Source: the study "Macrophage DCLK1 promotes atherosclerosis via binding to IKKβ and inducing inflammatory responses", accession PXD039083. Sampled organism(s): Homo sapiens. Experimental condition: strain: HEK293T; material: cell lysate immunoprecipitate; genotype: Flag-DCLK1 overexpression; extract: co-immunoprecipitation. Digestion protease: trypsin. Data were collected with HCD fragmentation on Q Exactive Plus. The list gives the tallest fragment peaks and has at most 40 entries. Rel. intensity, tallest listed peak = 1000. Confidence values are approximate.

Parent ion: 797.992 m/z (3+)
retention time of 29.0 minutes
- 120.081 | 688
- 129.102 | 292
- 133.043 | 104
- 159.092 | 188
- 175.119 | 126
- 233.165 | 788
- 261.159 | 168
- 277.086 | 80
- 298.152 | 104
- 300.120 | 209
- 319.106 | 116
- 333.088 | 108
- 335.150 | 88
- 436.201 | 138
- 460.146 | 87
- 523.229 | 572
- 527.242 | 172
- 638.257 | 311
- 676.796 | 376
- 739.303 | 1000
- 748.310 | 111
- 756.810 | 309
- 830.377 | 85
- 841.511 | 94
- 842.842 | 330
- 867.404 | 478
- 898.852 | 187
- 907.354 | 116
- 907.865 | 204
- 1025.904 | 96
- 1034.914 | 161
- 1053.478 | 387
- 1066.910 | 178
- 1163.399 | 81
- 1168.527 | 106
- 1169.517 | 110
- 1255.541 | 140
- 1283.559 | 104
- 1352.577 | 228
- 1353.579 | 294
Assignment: LFGNM[Oxidation]EGDC[Carbamidomethyl]PSDWKTDSTC[Carbamidomethyl]R
Certainty: high, 99%
Not ruled out: -
Modified residues: oxidation on M5, carbamidomethylation on C9 and carbamidomethylation on C19 | Elemental formula: C97H146N28O37S3 | Calculated monoisotopic mass: 2390.9566 Da | Explained intensity: 83% | Bonds covered: 14 of 19 | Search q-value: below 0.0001 | From protein: Transferrin receptor protein 1 (TFRC, P02786) | Location: 345-364 | Organism: Homo sapiens | Residues the ladder does not order: L1-F2, G3-M5, G7-D8, S11-D12
Matched peaks:
- 120.081 | 688 <imm. F>
- 129.102 | 292 <unassigned>
- 133.043 | 104 <imm. C(cam)>
- 159.092 | 188 <imm. W>
- 175.119 | 126 <y1>
- 233.165 | 788 <a2>
- 261.159 | 168 <b2>
- 277.086 | 80 <int(M[Oxidation]E)>
- 298.152 | 104 <unassigned>
- 300.120 | 209 <int(PSD)>
- 319.106 | 116 <int(GNM[Oxidation])>
- 333.088 | 108 <int(GDC[Carbamidomethyl])>
- 335.150 | 88 <y2>
- 436.201 | 138 <y3>
- 460.146 | 87 <int(DC[Carbamidomethyl]PS)>
- 523.229 | 572 <y4>
- 527.242 | 172 <y8^2>
- 638.257 | 311 <y5>
- 676.796 | 376 <y11^2>
- 739.303 | 1000 <y6>
- 748.310 | 111 <b7-NH3>
- 756.810 | 309 <y12^2>
- 830.377 | 85 <unassigned>
- 841.511 | 94 <unassigned>
- 842.842 | 330 <y14^2>
- 867.404 | 478 <y7>
- 898.852 | 187 <y15-NH3^2>
- 907.354 | 116 <y15^2>
- 907.865 | 204 <unassigned>
- 1025.904 | 96 <unassigned>
- 1034.914 | 161 <unassigned>
- 1053.478 | 387 <y8>
- 1066.910 | 178 <unassigned>
- 1163.399 | 81 <unassigned>
- 1168.527 | 106 <unassigned>
- 1169.517 | 110 <unassigned>
- 1255.541 | 140 <y10>
- 1283.559 | 104 <unassigned>
- 1352.577 | 228 <y11>
- 1353.579 | 294 <y11 13C>